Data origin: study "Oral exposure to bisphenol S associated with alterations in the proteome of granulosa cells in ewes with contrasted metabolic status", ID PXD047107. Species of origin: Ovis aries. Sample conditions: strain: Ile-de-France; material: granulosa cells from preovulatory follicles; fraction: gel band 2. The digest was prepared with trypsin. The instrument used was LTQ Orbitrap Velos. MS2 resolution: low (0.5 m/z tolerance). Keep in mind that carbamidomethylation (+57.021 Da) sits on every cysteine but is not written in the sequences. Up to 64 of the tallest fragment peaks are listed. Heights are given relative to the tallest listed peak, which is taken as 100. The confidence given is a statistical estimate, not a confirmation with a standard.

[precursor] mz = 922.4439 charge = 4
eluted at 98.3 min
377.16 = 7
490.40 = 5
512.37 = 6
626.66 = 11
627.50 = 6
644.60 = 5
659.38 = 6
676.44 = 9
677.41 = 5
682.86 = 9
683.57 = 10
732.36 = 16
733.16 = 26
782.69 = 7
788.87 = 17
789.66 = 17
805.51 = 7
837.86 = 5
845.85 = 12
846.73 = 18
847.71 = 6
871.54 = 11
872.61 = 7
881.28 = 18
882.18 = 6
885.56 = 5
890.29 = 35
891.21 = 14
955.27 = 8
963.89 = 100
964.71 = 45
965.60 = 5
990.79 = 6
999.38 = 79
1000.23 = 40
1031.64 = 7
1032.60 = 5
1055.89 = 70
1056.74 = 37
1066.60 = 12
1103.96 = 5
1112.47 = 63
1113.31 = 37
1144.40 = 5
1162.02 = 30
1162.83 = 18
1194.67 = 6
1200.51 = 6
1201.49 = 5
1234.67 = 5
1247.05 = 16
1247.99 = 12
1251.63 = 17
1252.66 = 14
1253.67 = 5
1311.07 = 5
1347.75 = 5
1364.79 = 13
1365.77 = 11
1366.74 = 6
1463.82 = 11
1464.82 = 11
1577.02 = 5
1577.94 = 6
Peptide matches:
- FNDLGEENFQGLVLIAFSQ[+0.9840]YLQQCPFDEHVK (confidence 0.35)
- FNDLGEENFQGLVLIAFSQYLQ[+0.9840]QCPFDEHVK (confidence 0.30)
- FNDLGEENFQGLVLIAFSQYLQQ[+0.9840]CPFDEHVK (confidence 0.30)
The site of the modification is ambiguous.
Neutral mass: 3685.746 Da
Annotated peaks for the leading candidate: b3 377.16 | b4 490.40 | y4 512.37 | b11^2+ 626.66 | y10^2+ 644.60 | b6-NH3 659.38 | b6 676.44 | b6 M+1 677.41 | b12^2+ 682.86 | b13^2+ 732.36 | y12^2+ 782.69 | b7 805.51 | b15^2+ 845.85 | y7 871.54 | y7 M+1 872.61 | b16^2+ 881.28 | y15^2+ 963.89 | y16^2+ 999.38 | y8 1031.64 | y8 M+1 1032.60 | y17^2+ 1055.89 | b9 1066.60 | y18^2+ 1112.47 | b20^2+ 1144.40 | y19^2+ 1162.02 | b10 1194.67 | b11-NH3 1234.67 | y21^2+ 1247.05 | b11 1251.63 | b11 M+1 1252.66 | b12-NH3 1347.75 | b12 1364.79 | b12 M+1 1365.77 | b13 1463.82 | b13 M+1 1464.82 | b14 1577.02